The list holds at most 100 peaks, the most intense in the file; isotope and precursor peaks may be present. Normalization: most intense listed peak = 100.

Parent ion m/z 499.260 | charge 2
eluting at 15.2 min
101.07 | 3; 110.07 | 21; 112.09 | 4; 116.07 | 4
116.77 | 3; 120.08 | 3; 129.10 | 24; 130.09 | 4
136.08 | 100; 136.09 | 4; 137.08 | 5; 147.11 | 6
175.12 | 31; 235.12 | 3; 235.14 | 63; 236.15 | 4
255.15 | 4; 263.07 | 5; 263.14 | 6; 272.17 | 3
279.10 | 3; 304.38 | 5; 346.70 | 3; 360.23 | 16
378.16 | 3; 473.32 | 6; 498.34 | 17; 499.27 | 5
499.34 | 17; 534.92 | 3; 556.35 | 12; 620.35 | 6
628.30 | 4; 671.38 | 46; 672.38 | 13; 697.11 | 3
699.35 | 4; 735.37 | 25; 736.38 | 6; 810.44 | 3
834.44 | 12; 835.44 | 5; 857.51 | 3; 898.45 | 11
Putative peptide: VYDM[+15.9949]IGKR, probability 0.99
Explained intensity: 72%
Backbone bonds with an ion: 6 of 7
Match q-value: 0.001
Precursor neutral mass: 996.505 Da
Order taken from the database: G6-K7
Annotated peaks: 175.12 -> y1, 360.23 -> y3, 473.32 -> y4, 620.35 -> y5, 735.37 -> y6, 898.45 -> y7, 263.14 -> b2, 378.16 -> b3, 556.35 -> y5-CH4SO, 671.38 -> y6-CH4SO, 834.44 -> y7-CH4SO, 235.14 -> a2, 263.07 -> internal DM[+15.9949], 279.10 -> internal YD, 112.09 -> imm. R-NH3, 136.08 -> imm. Y, 137.08 -> imm. Y iso1, 236.15 -> a2 iso1, 672.38 -> y6-CH4SO iso1, 736.38 -> y6 iso1, 835.44 -> y7-CH4SO iso1

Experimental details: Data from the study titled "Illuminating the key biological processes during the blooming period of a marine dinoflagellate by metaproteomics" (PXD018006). Source organism: Prorocentrum donghaiense. The sample: material: cells (field phytoplankton); setting: coastal sea, dinoflagellate bloom area; extract: tryptic peptides, high-pH reversed-phase fraction. The digest was prepared with trypsin. Spectra from Q Exactive HF, fragmentation method HCD.